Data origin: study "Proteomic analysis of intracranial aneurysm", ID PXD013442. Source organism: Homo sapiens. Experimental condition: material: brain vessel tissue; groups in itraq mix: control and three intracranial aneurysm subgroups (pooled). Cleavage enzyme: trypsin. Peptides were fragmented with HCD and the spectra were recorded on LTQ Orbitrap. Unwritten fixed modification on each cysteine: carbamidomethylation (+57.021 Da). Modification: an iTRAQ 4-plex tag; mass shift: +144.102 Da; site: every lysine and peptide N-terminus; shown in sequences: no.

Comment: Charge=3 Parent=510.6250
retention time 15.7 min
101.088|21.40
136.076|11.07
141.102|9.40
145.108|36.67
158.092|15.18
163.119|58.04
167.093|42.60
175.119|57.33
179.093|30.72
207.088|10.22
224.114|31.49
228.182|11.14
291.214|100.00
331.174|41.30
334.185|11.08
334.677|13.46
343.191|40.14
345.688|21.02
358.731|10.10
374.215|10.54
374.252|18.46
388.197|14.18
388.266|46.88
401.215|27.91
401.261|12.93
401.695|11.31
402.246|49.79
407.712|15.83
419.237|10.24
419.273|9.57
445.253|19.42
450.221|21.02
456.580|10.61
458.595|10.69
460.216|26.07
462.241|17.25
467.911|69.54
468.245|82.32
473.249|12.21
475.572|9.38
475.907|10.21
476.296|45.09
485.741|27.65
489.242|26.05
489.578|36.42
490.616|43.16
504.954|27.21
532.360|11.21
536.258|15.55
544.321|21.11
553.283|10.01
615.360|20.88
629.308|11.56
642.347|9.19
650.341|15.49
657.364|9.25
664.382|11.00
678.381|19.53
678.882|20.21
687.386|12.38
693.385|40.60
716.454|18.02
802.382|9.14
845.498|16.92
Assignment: GKLEEQRPER (fairly high, 90%)
Modified residues: only the fixed ones
Molecular formula: C59[13C]6H112N20[15N]2O20
Mass error: -2.2 ppm
Cleavages seen: 4 of 9
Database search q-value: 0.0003
Source protein: Translationally-controlled tumor protein (TPT1, P13693)
Protein's organism: Homo sapiens
Annotated peaks: 175.119 is y1; 401.215 is y3; 343.191 is y5(2+); 407.712 is y6(2+); 716.454 is b4; 358.731 is b4(2+); 845.498 is b5; 678.381 is b9(2+); 158.092 is y1-NH3; 334.185 is y5-H2O(2+); 334.677 is y5-NH3(2+); 504.954 is precursor-NH3(3+); 145.108 is whole tag; 678.882 is b9(2+) 13C